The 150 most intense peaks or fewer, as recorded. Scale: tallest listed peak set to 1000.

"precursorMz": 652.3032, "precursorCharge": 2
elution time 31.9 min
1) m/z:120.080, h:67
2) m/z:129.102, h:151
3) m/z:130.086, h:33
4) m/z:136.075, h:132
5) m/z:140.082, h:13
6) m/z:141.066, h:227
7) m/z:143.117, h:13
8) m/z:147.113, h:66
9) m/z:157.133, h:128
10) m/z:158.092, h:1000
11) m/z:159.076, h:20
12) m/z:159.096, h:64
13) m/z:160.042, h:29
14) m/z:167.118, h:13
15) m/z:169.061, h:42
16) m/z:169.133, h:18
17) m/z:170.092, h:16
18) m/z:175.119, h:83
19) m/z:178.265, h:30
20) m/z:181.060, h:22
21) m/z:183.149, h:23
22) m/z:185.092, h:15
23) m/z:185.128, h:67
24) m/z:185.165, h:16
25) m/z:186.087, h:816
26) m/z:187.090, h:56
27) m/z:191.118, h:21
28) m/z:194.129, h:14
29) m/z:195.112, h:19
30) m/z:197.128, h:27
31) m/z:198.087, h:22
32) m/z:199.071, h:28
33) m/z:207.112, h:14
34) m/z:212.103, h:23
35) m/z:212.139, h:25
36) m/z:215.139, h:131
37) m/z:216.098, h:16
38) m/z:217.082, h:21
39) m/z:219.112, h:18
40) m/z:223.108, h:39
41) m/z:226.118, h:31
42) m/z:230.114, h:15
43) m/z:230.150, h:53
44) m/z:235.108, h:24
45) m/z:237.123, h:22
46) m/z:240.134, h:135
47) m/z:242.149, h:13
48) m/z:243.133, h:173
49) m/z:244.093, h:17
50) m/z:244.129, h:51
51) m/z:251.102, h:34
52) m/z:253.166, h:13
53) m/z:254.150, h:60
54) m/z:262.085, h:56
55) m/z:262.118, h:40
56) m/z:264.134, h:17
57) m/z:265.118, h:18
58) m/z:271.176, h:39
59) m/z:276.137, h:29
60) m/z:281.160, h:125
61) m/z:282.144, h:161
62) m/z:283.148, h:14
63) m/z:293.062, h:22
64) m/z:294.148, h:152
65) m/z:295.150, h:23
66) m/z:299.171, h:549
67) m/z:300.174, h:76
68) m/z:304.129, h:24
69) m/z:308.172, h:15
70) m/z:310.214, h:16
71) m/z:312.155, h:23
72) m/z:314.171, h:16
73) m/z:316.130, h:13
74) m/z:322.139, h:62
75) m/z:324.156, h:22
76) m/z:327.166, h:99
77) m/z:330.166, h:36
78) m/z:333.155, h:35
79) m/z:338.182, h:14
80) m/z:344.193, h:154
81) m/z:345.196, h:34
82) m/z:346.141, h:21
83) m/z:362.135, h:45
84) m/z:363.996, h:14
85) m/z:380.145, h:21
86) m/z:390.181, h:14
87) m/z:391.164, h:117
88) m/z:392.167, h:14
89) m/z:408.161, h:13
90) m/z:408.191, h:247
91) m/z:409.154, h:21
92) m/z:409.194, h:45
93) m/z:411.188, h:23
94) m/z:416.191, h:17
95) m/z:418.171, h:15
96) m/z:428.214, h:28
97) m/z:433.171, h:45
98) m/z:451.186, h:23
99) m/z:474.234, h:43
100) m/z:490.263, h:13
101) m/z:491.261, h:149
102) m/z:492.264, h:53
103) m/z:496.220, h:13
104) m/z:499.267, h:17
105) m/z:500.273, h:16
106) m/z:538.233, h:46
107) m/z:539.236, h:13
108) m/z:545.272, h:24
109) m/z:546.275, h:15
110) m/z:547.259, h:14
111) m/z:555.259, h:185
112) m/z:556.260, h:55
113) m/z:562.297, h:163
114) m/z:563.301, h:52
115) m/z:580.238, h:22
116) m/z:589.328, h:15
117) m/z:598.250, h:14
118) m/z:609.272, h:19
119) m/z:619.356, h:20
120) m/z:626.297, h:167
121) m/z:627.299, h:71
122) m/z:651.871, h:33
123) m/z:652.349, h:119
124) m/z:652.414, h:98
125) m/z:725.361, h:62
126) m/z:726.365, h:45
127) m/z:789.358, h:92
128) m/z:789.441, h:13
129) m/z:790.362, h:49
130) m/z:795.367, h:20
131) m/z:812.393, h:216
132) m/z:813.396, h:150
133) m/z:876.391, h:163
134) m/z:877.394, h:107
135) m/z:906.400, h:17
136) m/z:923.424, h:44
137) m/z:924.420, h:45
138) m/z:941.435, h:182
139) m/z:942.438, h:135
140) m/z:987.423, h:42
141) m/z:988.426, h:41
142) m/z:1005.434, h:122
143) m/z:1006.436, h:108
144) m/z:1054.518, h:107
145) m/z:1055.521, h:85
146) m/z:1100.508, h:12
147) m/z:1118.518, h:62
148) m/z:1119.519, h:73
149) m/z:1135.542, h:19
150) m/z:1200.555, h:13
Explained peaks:
147.11,y1 +K
294.15,y2 +M[+15.9949]
408.19,y3 +N
555.26,y4 +F
626.30,y5 +A
789.36,y6 +Y
876.39,y7 +S
1005.43,y8 +E
1118.52,y9 +L
186.09,b2 +NA
299.17,b3 +L
428.21,b4 +E
129.10,y1-H2O
130.09,y1-NH3
230.15,y2-CH4SO
276.14,y2-H2O
344.19,y3-CH4SO
390.18,y3-H2O
391.16,y3-NH3
491.26,y4-CH4SO
538.23,y4-NH3
562.30,y5-CH4SO
609.27,y5-NH3
725.36,y6-CH4SO
812.39,y7-CH4SO
941.44,y8-CH4SO
987.42,y8-H2O
1054.52,y9-CH4SO
1100.51,y9-H2O
169.06,b2-NH3
281.16,b3-H2O
282.14,b3-NH3
411.19,b4-NH3
158.09,a2
271.18,a3
157.13,AL-CO internal
185.13,AL internal
191.12,AF-CO internal
199.07,ES-H2O internal
207.11,YA-CO internal
215.14,LE-CO internal
217.08,ES internal
219.11,AF internal
223.11,SY-CO internal
235.11,YA internal
243.13,LE internal
251.10,SY internal
262.09,NM[+15.9949] internal
262.12,FN internal
304.13,SYA-H2O internal
312.16,LES-H2O internal
314.17,ALE internal
322.14,SYA internal
330.17,LES internal
333.16,AFN internal
362.14,ESY-H2O internal
380.15,ESY internal
409.15,FNM[+15.9949] internal
496.22,YAFN internal
120.08,imm(F)
136.08,imm(Y)
159.10,a2 isotope
187.09,b2 isotope
283.15,b3-NH3 isotope
295.15,y2 isotope
300.17,b3 isotope
345.20,y3-CH4SO isotope
392.17,y3-NH3 isotope
409.19,y3 isotope
492.26,y4-CH4SO isotope
539.24,y4-NH3 isotope
556.26,y4 isotope
563.30,y5-CH4SO isotope
627.30,y5 isotope
726.37,y6-CH4SO isotope
790.36,y6 isotope
813.40,y7-CH4SO isotope
877.39,y7 isotope
942.44,y8-CH4SO isotope
988.43,y8-H2O isotope
1006.44,y8 isotope
1055.52,y9-CH4SO isotope
1119.52,y9 isotope
Proposed peptide: NALESYAFNM[+15.9949]K, 99%
Modified residues: oxidation on M10
Calculated mass: 1302.5914 Da
Precursor mass error: +0.3 ppm
Explained intensity: 80%
Bond coverage: 9 of 10
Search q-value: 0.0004
Measured neutral mass: 1302.592 Da

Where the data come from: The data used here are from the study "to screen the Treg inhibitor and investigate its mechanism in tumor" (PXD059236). Taxonomy: Homo sapiens. Conditions of this sample: strain: HEK293T expressing RUNX1-Clu-Myc; genotype: overexpression of RUNX1-Clu-Myc; treatment: MG132 then Lanatoside C; dose: MG132 5 µM; time: MG132 1 h, then Lanatoside C 6 h. Protein cleavage by trypsin. Instrument: Orbitrap Fusion Lumos, HCD.